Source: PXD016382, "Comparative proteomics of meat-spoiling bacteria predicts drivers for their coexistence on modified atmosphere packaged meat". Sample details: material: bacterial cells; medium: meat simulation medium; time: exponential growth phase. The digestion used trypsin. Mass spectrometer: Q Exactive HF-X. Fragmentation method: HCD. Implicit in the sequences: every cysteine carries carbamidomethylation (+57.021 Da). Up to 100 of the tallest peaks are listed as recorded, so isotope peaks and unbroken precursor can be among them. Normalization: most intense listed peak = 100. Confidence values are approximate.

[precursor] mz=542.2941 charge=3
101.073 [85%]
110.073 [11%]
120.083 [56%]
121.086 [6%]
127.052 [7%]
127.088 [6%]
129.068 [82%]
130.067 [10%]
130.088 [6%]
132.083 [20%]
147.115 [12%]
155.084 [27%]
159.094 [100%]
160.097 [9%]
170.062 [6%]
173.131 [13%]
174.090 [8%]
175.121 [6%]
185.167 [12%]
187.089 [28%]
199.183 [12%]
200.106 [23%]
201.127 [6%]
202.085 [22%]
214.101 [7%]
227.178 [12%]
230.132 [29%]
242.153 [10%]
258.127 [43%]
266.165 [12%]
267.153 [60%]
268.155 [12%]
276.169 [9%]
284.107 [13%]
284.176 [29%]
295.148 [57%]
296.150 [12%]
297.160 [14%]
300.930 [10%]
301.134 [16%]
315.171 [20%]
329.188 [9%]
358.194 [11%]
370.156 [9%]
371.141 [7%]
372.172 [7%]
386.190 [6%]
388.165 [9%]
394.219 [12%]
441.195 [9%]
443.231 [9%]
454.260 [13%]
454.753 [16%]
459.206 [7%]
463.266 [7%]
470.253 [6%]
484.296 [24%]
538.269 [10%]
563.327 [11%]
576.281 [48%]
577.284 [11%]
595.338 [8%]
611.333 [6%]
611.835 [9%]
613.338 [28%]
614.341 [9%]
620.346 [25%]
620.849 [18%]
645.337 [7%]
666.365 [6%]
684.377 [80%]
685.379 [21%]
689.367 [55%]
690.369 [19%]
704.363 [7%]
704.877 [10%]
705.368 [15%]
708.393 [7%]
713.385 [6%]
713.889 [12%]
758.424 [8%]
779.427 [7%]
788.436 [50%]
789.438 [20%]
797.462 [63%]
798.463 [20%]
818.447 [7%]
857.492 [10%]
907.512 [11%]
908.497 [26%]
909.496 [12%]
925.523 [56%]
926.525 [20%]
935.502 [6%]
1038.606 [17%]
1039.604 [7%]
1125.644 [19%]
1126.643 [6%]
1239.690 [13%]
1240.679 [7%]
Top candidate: GAAWNSIQIAESLHK
Probability: 0.99
Mods: none | Mass error: +14.5 ppm | Share of listed intensity explained: 65% | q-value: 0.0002 | Neutral mass: 1623.860 Da
Marked peaks:
m/z 101.07: a2
m/z 110.07: imm H
m/z 129.07: b2
m/z 130.09: y1-NH3
m/z 147.12: y1
m/z 159.09: imm W
m/z 160.10: imm W 13C
m/z 173.13: internal SI-CO
m/z 174.09: internal NS-CO
m/z 200.11: b3
m/z 201.13: internal SI
m/z 202.09: internal NS
m/z 230.13: internal AW-CO
m/z 242.15: internal IQ
m/z 258.13: internal AW
m/z 266.17: y2-H2O
m/z 267.15: y2-NH3
m/z 268.16: y2-NH3 13C
m/z 284.18: y2
m/z 297.16: internal NSI-H2O
m/z 301.13: internal WN
m/z 315.17: internal NSI
m/z 329.19: internal SIQ
m/z 358.19: a4
m/z 370.16: internal WNS-H2O
m/z 372.17: internal AWN
m/z 386.19: b4
m/z 388.17: internal WNS
m/z 443.23: internal NSIQ
m/z 454.26: y8-H2O++
m/z 454.75: y8-NH3++
m/z 459.21: internal AWNS
m/z 463.27: y8++
m/z 484.30: y4
m/z 563.33: y10++
m/z 611.84: y11-NH3++
m/z 613.34: y5
m/z 614.34: y5 13C
m/z 620.35: y11++
m/z 620.85: y11++ 13C
m/z 666.37: y6-H2O
m/z 684.38: y6
m/z 685.38: y6 13C
m/z 704.88: y12-NH3++
m/z 713.39: y12++
m/z 797.46: y7
m/z 798.46: y7 13C
m/z 907.51: y8-H2O
m/z 908.50: y8-NH3
m/z 909.50: y8-NH3 13C
m/z 925.52: y8
m/z 926.53: y8 13C
m/z 1038.61: y9
m/z 1039.60: y9 13C
m/z 1125.64: y10
m/z 1126.64: y10 13C
m/z 1239.69: y11
Looks chimeric with: FFVLGNETR, charge 2, m/z 541.79; its peaks: y1 175.12, y2 276.17, b2 295.15, b3 394.22, y5 576.28, y6 689.37, y7 788.44, y8 935.50